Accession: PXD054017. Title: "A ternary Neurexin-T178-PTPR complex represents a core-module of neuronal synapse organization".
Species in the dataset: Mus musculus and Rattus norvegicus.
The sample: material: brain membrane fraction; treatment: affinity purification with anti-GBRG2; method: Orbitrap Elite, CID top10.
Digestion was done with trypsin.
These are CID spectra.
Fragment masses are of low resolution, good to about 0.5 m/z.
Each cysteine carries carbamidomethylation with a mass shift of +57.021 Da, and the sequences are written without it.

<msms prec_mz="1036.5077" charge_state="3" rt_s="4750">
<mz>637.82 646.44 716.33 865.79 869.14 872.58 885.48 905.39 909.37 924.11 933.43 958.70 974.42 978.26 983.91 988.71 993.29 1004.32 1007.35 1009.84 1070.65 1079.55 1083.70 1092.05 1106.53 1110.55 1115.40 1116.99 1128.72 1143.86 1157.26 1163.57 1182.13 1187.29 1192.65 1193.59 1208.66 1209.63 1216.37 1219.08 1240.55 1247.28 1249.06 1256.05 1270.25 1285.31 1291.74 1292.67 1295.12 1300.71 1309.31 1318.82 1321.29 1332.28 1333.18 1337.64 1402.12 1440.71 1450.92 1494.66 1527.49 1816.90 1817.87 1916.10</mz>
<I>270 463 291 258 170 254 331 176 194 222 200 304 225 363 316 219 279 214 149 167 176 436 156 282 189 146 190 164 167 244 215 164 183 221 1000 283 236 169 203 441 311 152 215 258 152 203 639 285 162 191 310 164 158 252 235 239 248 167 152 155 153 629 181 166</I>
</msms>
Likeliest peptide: YNLMSKDNLIVPILEEEVQNSVSGESEA (90%)
PTMs: none
Calculated mass: 3106.5016 Da
Error: -0.1 ppm
Bonds covered: 9 of 27
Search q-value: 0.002
Neutral mass: 3106.501 Da
Order not shown by the fragments: Y1-L9, P12-E15, N20-G24, S26-A28
Explained peaks:
mz,ion
646.44,b11(2+)
872.58,b15(2+)
1007.35,y10
1079.55,b9
1106.53,y11
1115.40,b19(2+)
1192.65,b10
1193.59,b10 13C
1291.74,b11
1292.67,b11 13C
1337.64,b24(2+)
1402.12,b25(2+)
1816.90,y17
1817.87,y17 13C
1916.10,y18